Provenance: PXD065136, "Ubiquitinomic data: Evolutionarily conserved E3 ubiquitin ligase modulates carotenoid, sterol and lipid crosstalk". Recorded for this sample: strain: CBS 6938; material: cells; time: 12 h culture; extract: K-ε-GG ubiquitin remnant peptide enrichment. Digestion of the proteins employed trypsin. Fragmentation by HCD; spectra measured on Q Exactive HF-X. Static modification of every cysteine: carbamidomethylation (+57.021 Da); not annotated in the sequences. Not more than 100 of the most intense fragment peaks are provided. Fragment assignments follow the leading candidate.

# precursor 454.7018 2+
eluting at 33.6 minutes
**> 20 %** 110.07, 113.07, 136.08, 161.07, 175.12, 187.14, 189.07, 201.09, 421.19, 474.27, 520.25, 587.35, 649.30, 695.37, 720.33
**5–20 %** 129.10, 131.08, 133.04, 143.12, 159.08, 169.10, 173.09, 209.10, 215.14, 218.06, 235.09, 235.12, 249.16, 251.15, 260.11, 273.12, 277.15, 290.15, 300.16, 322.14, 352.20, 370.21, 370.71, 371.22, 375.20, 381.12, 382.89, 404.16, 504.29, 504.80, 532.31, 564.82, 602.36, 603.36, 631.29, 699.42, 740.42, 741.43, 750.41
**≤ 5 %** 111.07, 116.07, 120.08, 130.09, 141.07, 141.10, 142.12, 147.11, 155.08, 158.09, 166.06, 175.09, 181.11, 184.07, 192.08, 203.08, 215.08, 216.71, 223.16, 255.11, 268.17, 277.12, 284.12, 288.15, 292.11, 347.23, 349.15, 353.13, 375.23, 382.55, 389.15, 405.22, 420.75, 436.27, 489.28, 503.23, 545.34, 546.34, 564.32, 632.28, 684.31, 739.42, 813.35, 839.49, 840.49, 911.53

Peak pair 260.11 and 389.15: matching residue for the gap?
Measured gap 129.04 versus residue mass 129.04: a match to glutamate (E).

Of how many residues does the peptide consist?
A total of 8 residues.

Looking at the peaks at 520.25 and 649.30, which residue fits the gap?
Subtraction gives 129.05, which matches the residue mass of glutamate (E) (129.04).

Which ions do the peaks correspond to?
175.12 = y(1), 290.15 = y(2), 421.19 = y(3), 520.25 = y(4), 649.30 = y(5), 720.33 = y(6), 189.07 = b(2), 260.11 = b(3), 389.15 = b(4), 158.09 = y(1)-NH3, 273.12 = y(2)-NH3, 404.16 = y(3)-NH3, 503.23 = y(4)-NH3, 631.29 = y(5)-H2O, 161.07 = a(2), 300.16 = internal AEV

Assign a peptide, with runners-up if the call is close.
GMAEVMDR (99%)

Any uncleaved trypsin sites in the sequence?
None were missed.

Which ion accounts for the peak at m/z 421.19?
The m/z 421.19 peak is y(3), meaning the last 3 residues (MDR), charge 1+.